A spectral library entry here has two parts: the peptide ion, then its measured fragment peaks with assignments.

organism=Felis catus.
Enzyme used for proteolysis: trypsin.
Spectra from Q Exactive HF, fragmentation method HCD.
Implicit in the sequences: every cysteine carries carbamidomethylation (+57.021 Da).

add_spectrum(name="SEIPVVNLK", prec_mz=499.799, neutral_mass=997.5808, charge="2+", moz=np.array([782.512, 669.430, 652.405, 572.378, 541.334, 523.325, 506.297, 495.330, 473.309, 456.283, 424.255, 410.240, 407.229, 393.213, 382.244, 374.240, 357.211, 335.219, 330.167, 327.203, 313.187, 311.171, 296.197, 272.172, 268.128, 260.197, 241.082, 229.100, 228.134, 217.082, 215.139, 214.119, 211.144, 200.139, 197.129, 189.087, 183.150, 171.077, 169.134, 154.050, 147.113, 130.086, 130.051, 129.103, 126.055, 120.081, 102.056, 86.097, 84.082, 74.061, 72.082, 70.066]), RelativeIntensity=np.array([2.7, 43.1, 2.3, 7.7, 1.1, 9.0, 1.4, 6.7, 20.4, 3.7, 1.1, 18.9, 1.1, 2.2, 2.3, 16.8, 6.2, 25.4, 1.3, 2.7, 3.2, 2.3, 9.9, 1.4, 1.2, 5.7, 2.9, 3.7, 1.3, 100.0, 1.0, 8.7, 2.9, 2.3, 19.7, 55.2, 1.4, 8.9, 15.9, 8.1, 10.6, 4.0, 1.4, 7.7, 5.7, 2.3, 2.4, 84.9, 5.7, 1.1, 5.2, 17.2]), annotation=["y7", "y6", "y6-NH3", "y5", "", "PVVNL internal", "", "", "y4", "y8^2", "", "PVVN internal", "", "", "", "y3", "y3-NH3", "y6^2", "b3", "VNL internal", "VVN internal", "", "PVV internal", "", "", "y2", "", "", "NL internal", "b2", "", "VN internal", "IP internal", "NL-CO internal", "PV internal", "a2", "IP-CO internal", "", "PV-CO internal", "", "y1", "y1-NH3", "", "y1-H2O", "", "", "imm E", "imm L/I", "imm K-NH3", "", "imm V", "imm P"])
Match confidence: 0.99

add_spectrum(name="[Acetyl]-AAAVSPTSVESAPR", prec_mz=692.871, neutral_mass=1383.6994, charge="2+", moz=np.array([1129.591, 1043.546, 1030.519, 942.500, 924.488, 885.474, 871.454, 846.430, 784.433, 697.401, 659.367, 640.374, 560.302, 559.286, 540.256, 539.328, 513.268, 472.245, 468.297, 441.197, 431.260, 430.238, 414.199, 369.225, 369.179, 355.200, 352.198, 351.213, 343.162, 342.204, 332.193, 330.167, 315.167, 312.155, 272.171, 263.139, 256.129, 255.146, 243.135, 229.118, 228.135, 215.139, 215.103, 213.160, 213.087, 208.797, 204.135, 201.124, 197.128, 187.144, 187.108, 186.088, 185.165, 185.092, 183.113, 175.119, 171.076, 169.098, 159.078, 158.093, 147.113, 130.086, 129.102, 101.072]), RelativeIntensity=np.array([6.7, 35.5, 40.5, 57.7, 7.7, 18.0, 16.8, 6.8, 29.6, 23.1, 6.0, 7.2, 6.1, 3.7, 6.8, 7.7, 7.1, 3.8, 7.2, 13.0, 9.2, 8.0, 6.4, 100.0, 4.7, 10.9, 22.5, 9.3, 8.5, 5.8, 9.6, 6.6, 8.1, 12.2, 15.7, 6.4, 69.9, 8.8, 7.0, 36.8, 23.5, 20.6, 14.6, 6.6, 7.0, 10.2, 9.8, 28.8, 6.3, 10.3, 16.4, 7.5, 23.7, 73.0, 6.7, 34.3, 7.3, 6.6, 5.9, 7.3, 12.8, 3.8, 12.9, 6.3]), annotation=["y11", "", "y10", "", "", "", "", "y8", "", "", "", "", "", "y5", "", "", "", "y9^2", "", "", "", "y4", "", "", "", "b4", "", "", "", "", "", "", "", "", "y2", "", "b3", "y2-NH3", "", "", "a3", "", "", "", "", "", "", "", "", "", "", "", "", "b2", "", "y1", "", "", "", "y1-NH3", "", "", "", ""])
Match confidence: 0.90

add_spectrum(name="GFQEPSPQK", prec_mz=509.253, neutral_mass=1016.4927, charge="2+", moz=np.array([848.444, 830.431, 796.385, 761.419, 760.411, 690.379, 685.344, 667.341, 589.330, 556.310, 538.296, 490.262, 469.237, 459.256, 410.203, 398.204, 389.215, 372.226, 344.156, 341.183, 337.187, 333.156, 332.193, 283.176, 278.659, 275.172, 260.124, 258.145, 258.108, 257.160, 242.114, 241.081, 240.134, 240.098, 230.114, 226.119, 222.124, 213.086, 208.487, 205.098, 201.124, 185.093, 177.102, 175.119, 173.129, 171.113, 159.077, 157.133, 157.097, 147.113, 143.118, 131.081, 130.086, 129.103, 129.066, 120.081, 115.087, 104.053, 101.071, 86.097, 84.081, 84.045, 74.061, 72.082]), RelativeIntensity=np.array([21.1, 4.3, 8.3, 12.0, 5.4, 27.7, 5.5, 12.6, 16.7, 28.1, 5.0, 38.7, 6.1, 8.9, 5.5, 9.8, 19.3, 51.8, 6.1, 5.8, 6.3, 7.4, 8.6, 4.1, 9.4, 6.6, 5.4, 19.6, 10.5, 5.1, 5.0, 6.9, 30.2, 6.1, 6.8, 22.4, 6.8, 4.7, 7.2, 18.5, 7.3, 7.5, 83.7, 6.2, 6.3, 34.7, 11.1, 7.0, 4.9, 20.0, 100.0, 12.2, 8.5, 27.7, 4.3, 50.0, 4.7, 5.6, 49.6, 53.9, 9.3, 20.9, 6.9, 9.4]), annotation=["", "", "y7-NH3", "", "", "", "", "y6-H2O", "", "y5", "y5-H2O", "", "", "y4", "PSPQ internal", "y7-H2O^2", "", "y3", "", "", "", "b3", "", "", "y5^2", "y2", "", "y2-NH3", "", "y2-H2O", "", "", "", "", "", "", "", "", "", "b2", "", "", "a2", "", "", "", "", "", "", "y1", "", "", "y1-NH3", "y1-H2O", "", "imm F", "", "", "imm Q", "", "imm K-NH3", "imm E-H2O", "", ""])
Match confidence: 0.99